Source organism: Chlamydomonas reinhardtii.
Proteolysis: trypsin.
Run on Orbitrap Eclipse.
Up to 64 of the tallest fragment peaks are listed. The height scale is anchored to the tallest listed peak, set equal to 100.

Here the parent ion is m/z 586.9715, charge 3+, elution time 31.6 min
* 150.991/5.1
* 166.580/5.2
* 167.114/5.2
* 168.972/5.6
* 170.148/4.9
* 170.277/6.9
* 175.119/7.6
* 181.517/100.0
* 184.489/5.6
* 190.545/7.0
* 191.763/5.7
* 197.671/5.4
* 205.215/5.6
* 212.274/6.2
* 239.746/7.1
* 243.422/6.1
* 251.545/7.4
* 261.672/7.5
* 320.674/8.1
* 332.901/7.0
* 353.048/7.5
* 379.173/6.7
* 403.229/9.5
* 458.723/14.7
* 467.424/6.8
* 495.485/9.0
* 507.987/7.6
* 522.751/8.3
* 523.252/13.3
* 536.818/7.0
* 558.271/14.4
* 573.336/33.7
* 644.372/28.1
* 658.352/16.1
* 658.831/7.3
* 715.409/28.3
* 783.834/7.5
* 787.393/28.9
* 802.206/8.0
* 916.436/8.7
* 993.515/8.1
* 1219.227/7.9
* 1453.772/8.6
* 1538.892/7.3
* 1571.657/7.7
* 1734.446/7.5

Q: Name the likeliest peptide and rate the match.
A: RTELSAEEQAAGIVER (almost certain, 99%)

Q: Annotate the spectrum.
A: y1 175.119; y3 403.229; y5 573.336; y6 644.372; y7 715.409; b6 658.352; b7 787.393; b8 916.436; b8^2 458.723; b9^2 522.751; b10^2 558.271; b6-18^2 320.674

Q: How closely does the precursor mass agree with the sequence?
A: A theoretical m/z of 586.9709 puts the error at +1.1 ppm.

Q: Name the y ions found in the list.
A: y1, y3, y5, y6 and y7.

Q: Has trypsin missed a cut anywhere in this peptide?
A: n = 1; after R1.